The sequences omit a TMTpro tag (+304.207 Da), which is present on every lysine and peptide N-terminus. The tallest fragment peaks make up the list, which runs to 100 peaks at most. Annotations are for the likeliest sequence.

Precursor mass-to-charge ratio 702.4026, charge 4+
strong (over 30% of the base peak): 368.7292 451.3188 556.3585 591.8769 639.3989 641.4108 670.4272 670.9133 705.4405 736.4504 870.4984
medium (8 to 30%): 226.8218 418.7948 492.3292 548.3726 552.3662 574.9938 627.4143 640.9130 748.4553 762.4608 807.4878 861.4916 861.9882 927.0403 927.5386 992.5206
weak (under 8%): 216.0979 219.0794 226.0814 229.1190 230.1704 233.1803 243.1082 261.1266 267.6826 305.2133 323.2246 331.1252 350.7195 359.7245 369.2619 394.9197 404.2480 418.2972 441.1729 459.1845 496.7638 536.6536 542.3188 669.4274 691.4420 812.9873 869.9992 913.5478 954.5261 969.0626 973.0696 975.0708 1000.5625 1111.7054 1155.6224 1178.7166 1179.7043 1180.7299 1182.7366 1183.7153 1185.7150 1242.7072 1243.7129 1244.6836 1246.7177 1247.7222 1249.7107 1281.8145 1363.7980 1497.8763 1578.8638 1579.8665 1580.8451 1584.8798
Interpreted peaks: 451.3188 y1, 552.3662 y2, 639.3989 y3, 736.4504 y4, 368.7292 y4^2, 807.4878 y5, 404.2480 y5^2, 954.5261 y6, 369.2619 b1^2, 418.7948 b2^2, 492.3292 b3^2, 1111.7054 b4, 556.3585 b4^2, 1182.7366 b5, 591.8769 b5^2, 1281.8145 b6, 641.4108 b6^2, 705.4405 b7^2, 762.4608 b8^2, 812.9873 b9^2, 870.4984 b10^2, 927.0403 b11^2, 1000.5625 b12^2, 267.6826 y2-18^2, 359.7245 y4-18^2, 861.4916 b10-18^2, 861.9882 b10-17^2, 216.0979 NT internal, 219.0794 M(+15.99)A internal, 229.1190 DL internal, 243.1082 QN internal, 261.1266 LM(+15.99) internal, 331.1252 NTD internal, 459.1845 QNTD internal, 305.2133 whole tag, 927.5386 b11^2 iso1
Best hit: KVFQAVQNTDLM(+15.99)APSTK
Confidence: 99%
Mods: oxidation on M12 | Formula: C106[13C]21H211N25[15N]6O36S | Monoisotopic mass: 2805.5880 Da | Precursor mass error: -2.4 ppm | Explained intensity: 70% | Cleavages seen: 16 of 16 | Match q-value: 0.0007 | Stretches of unproven order: none

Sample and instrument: Species of origin: Bdellovibrio bacteriovorus HD100. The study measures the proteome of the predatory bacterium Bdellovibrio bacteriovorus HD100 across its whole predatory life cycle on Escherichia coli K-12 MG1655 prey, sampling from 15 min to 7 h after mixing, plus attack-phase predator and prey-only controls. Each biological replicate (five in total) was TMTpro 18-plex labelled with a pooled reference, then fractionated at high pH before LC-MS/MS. Conditions of this sample: strain: HD100 and K-12 MG1655; material: cell pellet; genotype: wild type; medium: Ca/HEPES buffer. Proteolysis was carried out with trypsin. Data acquired on Orbitrap Fusion Lumos.